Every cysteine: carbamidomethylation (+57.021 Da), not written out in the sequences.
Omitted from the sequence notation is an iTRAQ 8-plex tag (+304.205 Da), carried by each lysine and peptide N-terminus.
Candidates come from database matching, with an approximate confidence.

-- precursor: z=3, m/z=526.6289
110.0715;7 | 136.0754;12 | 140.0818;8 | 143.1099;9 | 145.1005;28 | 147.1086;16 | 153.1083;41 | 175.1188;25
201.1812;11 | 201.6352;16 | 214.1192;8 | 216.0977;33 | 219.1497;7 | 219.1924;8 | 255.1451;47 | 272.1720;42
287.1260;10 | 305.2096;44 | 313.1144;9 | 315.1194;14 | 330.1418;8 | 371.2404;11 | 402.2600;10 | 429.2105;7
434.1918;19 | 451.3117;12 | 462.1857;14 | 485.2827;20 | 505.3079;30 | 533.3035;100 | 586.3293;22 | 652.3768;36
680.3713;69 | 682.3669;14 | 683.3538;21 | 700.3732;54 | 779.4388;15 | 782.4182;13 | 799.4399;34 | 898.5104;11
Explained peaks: 175.1188 y1 +R, 272.1720 y2 +P, 371.2404 y3 +V, 485.2827 y4 +N, 586.3293 y5 +T, 700.3732 y6 +N, 799.4399 y7 +V, 898.5104 y8 +V, 402.2600 b1 +P, 533.3035 b2 +M, 680.3713 b3 +F, 779.4388 b4 +V, 255.1451 y2-NH3, 682.3669 y6-H2O, 683.3538 y6-NH3, 782.4182 y7-NH3, 505.3079 a2, 652.3768 a3, 214.1192 internal VN, 216.0977 internal NT, 330.1418 internal NTN, 429.2105 internal VNTN, 305.2096 whole tag
Possible sequences:
  PMFVVNTNVPR	0.99
Monoisotopic mass: 1576.8702 Da; Precursor error: -3.4 ppm; Share of listed intensity explained: 74%; Bonds covered: 10 of 10; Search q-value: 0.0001; Organism: Capra hircus; Residues whose order the peaks leave open: none

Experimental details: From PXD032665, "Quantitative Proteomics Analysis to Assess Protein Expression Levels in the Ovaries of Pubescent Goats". Sample source (organism): Capra hircus. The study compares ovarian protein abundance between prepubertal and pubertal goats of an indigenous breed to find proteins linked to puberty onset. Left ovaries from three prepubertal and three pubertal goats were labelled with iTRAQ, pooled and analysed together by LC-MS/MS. Conditions of this sample: strain: Anhui white goat; material: ovary; itraq mix: prepubertal and pubertal ovaries. Protein digestion was performed with trypsin. MS/MS acquired on Q Exactive HF.